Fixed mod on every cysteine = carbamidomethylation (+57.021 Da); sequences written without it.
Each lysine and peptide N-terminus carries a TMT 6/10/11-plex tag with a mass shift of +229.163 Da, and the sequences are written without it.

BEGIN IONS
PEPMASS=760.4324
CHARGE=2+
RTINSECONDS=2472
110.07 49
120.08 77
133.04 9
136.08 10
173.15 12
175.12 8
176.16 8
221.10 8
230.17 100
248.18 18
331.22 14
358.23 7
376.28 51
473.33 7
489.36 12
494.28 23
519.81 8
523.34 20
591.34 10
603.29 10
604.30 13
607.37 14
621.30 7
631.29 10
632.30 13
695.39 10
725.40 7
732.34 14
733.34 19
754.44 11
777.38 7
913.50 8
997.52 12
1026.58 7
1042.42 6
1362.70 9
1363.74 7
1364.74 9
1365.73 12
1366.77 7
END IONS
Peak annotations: 523.34 is y2; 695.39 is y4; 913.50 is y6; 1026.58 is y7; 331.22 is b1; 494.28 is b2; 607.37 is b3; 754.44 is b4; 997.52 is b7; 120.08 is imm. F; 136.08 is imm. Y; 230.17 is tag ion
Shortlist:
#1 TYIFAGDKF | firm
Mods: only the fixed ones
Molecular formula: C68[13C]8H112N12[15N]2O18
Calculated monoisotopic mass: 1518.8488 Da
Precursor error: +0.9 ppm
Bond coverage: 6 of 8
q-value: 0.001
Order not shown by the fragments: G6-D7, K8-F9

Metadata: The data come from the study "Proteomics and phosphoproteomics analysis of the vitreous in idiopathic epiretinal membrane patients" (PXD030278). The origin of the sample is Homo sapiens. Experimental condition: material: vitreous humor. The protease used was trypsin. Precursors were fragmented using HCD; instrument: Orbitrap Exploris 480.